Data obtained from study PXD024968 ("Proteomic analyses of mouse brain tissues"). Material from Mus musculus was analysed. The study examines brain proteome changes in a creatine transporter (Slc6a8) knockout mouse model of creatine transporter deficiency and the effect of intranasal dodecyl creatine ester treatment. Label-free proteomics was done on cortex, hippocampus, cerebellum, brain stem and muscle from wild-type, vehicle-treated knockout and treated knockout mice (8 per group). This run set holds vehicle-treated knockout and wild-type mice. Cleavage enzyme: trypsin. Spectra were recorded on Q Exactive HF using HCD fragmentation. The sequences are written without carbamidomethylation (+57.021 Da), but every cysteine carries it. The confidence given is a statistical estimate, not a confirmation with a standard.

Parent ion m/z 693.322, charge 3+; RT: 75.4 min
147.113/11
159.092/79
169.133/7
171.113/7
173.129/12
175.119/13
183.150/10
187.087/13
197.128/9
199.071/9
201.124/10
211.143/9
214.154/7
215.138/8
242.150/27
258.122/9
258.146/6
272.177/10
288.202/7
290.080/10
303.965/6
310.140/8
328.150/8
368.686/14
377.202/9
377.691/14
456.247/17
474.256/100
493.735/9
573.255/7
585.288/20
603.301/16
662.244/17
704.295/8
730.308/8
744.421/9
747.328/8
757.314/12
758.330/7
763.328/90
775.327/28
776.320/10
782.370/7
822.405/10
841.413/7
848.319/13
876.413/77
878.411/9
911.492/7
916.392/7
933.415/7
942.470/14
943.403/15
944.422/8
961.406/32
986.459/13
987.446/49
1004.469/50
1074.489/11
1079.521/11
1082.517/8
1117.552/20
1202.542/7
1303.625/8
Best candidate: IGGSEEMAWLQICEPTEK
How sure: 0.99
Modifications: only the fixed ones; Molecular formula: C89H140N22O31S2; Theoretical neutral mass: 2076.9496 Da; Matched intensity: 72%; Bonds covered: 12 of 17; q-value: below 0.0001; Protein's organism: Mus musculus
Explained peaks:
ion	m/z
y4	474.26
y6	763.33
imm. W	159.09
y7	876.41
y8	1004.47
y8-NH3	987.45
b9	961.41
b8	775.33
int LQ	242.15
y5-H2O	585.29
y9	1117.55
y4-H2O	456.25
y5	603.30
b9-H2O	943.40
y8-H2O	986.46
b8-H2O	757.31
y1	147.11
b10	1074.49
int CE	290.08
y8-H2O 2+	493.74
int AW	258.12
y3	377.20
b7	704.30
int EPT	328.15
a8	747.33
y10	1303.63
int EPT-H2O	310.14
b2	171.11
a9	933.42
int LQ-CO	214.15
b11	1202.54
b6	573.26
y2-H2O	258.15